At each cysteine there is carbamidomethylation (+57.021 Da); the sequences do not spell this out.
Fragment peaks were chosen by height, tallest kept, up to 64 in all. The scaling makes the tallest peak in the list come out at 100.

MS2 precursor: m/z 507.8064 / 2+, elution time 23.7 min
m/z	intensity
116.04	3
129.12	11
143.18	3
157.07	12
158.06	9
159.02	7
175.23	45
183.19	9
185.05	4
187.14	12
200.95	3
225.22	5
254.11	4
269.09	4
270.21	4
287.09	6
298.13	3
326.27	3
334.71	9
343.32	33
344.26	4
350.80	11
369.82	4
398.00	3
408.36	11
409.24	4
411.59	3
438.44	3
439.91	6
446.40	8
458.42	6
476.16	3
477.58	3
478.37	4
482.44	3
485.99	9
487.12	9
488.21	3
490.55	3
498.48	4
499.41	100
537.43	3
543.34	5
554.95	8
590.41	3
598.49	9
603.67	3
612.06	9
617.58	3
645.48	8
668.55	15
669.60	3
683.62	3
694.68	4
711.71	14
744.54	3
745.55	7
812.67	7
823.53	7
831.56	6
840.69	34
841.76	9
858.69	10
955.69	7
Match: RLQTVLER (prob. 99%)
Chemical formula: C43H79N15O13
Theoretical neutral mass: 1013.5982 Da
Precursor mass error: +0.1 ppm
Bond coverage: 6 of 7
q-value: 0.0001
Species: Methylorubrum extorquens
Order not shown by the fragments: T4-V5
Identified fragments: [(175.23, "y1"), (840.69, "b7"), (711.71, "b6"), (129.12, "a1"), (858.69, "y7"), (598.49, "b5"), (841.76, "b7 M+1"), (823.53, "b7-NH3"), (745.55, "y6"), (812.67, "a7"), (498.48, "y4-H2O"), (617.58, "y5"), (683.62, "a6"), (482.44, "b4-NH3")]

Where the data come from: Sample species: Methylorubrum extorquens PA1. Sample conditions: strain: PA1; material: bacterial cells. The digestion used trypsin. Instrument and fragmentation method: Orbitrap Fusion, HCD. Fragment m/z values are accurate only to about 0.5.